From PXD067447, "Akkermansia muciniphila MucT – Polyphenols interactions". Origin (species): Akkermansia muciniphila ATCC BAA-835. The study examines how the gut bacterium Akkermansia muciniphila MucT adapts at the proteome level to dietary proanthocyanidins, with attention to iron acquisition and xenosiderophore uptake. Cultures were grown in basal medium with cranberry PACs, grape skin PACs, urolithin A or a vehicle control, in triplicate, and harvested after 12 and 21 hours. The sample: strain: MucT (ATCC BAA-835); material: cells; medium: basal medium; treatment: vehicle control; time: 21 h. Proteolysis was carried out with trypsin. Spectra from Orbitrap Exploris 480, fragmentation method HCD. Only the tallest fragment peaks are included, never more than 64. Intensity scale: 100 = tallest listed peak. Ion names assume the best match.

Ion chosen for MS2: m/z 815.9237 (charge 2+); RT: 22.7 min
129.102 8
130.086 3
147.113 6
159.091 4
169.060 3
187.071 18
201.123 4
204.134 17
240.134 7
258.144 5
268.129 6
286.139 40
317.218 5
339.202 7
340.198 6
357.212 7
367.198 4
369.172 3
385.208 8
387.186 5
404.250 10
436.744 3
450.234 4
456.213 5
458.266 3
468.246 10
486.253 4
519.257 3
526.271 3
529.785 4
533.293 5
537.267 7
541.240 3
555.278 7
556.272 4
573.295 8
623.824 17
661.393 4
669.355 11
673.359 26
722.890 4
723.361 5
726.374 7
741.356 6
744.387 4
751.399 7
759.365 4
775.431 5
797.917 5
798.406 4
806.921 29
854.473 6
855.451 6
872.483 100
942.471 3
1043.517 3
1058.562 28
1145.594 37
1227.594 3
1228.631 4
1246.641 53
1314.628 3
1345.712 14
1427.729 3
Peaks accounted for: 147.113 -> y1 +K | 204.134 -> y2 +G | 317.218 -> y3 +L | 404.250 -> y4 +S | 533.293 -> y5 +E | 661.393 -> y6 +K | 775.431 -> y7 +N | 872.483 -> y8 +P | 436.744 -> y8²⁺ | 1058.562 -> y9 +W | 529.785 -> y9²⁺ | 1145.594 -> y10 +S | 1246.641 -> y11 +T | 623.824 -> y11²⁺ | 1345.712 -> y12 +V | 673.359 -> y12²⁺ | 722.890 -> y13²⁺ +V | 751.399 -> y14²⁺ +G | 187.071 -> b2 +EG | 286.139 -> b3 +V | 385.208 -> b4 +V | 486.253 -> b5 +T | 759.365 -> b7 +SW | 1227.594 -> b11 | 1314.628 -> b12 +S | 129.102 -> y1-H2O | 130.086 -> y1-NH3 | 854.473 -> y8-H2O | 855.451 -> y8-NH3 | 1228.631 -> y11-H2O | 169.060 -> b2-H2O | 268.129 -> b3-H2O | 367.198 -> b4-H2O | 468.246 -> b5-H2O | 555.278 -> b6-H2O | 741.356 -> b7-H2O | 258.144 -> a3 | 357.212 -> a4 | 806.921 -> parent-H2O²⁺ | 201.123 -> int. VT | 340.198 -> int. PNK | 387.186 -> int. ESLG | 556.272 -> int. PNKES | 669.355 -> int. PNKESL | 159.091 -> imm. W
Peptide matches:
* EGVVTSWPNKESLGK (0.99)
Modifications: none
Formula: C72H115N19O24
Precursor mass error: -2.1 ppm
Matched intensity: 87%
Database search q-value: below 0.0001
Protein: Chaperone protein HtpG (htpG, B2UP42)
Protein positions: 371-385
Protein's organism: Akkermansia muciniphila
Observed mass: 1629.833 Da
Order not shown by the fragments: none